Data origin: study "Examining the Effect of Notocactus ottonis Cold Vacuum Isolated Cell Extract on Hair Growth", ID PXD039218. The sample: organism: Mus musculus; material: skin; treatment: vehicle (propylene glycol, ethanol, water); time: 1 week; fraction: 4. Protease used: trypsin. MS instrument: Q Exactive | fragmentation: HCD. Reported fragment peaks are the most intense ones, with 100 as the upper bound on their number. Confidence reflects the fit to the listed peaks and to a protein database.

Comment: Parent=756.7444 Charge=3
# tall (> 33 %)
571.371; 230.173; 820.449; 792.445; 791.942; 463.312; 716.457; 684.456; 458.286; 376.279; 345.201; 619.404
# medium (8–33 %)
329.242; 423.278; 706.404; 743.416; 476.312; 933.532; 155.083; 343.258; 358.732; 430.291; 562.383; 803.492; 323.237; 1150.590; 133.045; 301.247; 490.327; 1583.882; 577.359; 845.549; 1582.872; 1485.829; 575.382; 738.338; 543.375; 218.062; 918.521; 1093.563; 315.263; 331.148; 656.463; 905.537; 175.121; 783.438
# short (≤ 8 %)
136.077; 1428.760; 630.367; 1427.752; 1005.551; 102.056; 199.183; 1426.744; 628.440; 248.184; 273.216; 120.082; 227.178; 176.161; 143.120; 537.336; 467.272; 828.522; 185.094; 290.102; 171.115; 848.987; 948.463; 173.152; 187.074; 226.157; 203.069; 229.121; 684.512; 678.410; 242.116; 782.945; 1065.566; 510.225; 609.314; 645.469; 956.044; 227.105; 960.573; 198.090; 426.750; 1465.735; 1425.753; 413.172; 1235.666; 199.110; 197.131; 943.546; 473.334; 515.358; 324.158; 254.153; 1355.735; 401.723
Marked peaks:
* 102.056 = Imm-E
* 120.082 = Imm-F
* 133.045 = Imm-C(cam)
* 230.173 = intact tag
* 242.116 = int(SPG)
* 254.153 = int(PGV)
* 290.102 = int(SDS)
* 315.263 = a1
* 331.148 = int(IC(cam)G)
* 343.258 = b1
* 358.732 = y5^2+
* 376.279 = y1
* 463.312 = y2
* 490.327 = b2
* 562.383 = y3
* 577.359 = b3
* 619.404 = y4
* 678.410 = a4
* 706.404 = b4
* 716.457 = y5
* 803.492 = y6
* 820.449 = b5
* 905.537 = a6
* 918.521 = y7
* 933.532 = b6
* 1005.551 = y8
* 1065.566 = a7
* 1093.563 = b7
* 1150.590 = b8
* 1465.735 = b11
Ranked matches:
1. (tmt)-IFSENIC(cam)GLSDSPGVSK(tmt) (almost certain, 99%)
Theoretical neutral mass: 2267.1873 Da
Mass error: +10.6 ppm
Share of listed intensity explained: 41%
Bonds covered: 16 of 16
Probably mixed in: (tmt)-DILIPPEGELDAELRK(tmt)/3 at m/z 756.11, with b2 458.286, b3 571.371, y3 645.469, b4 684.456, y5 845.549, y6 960.573, y11 1485.829, y12 1582.872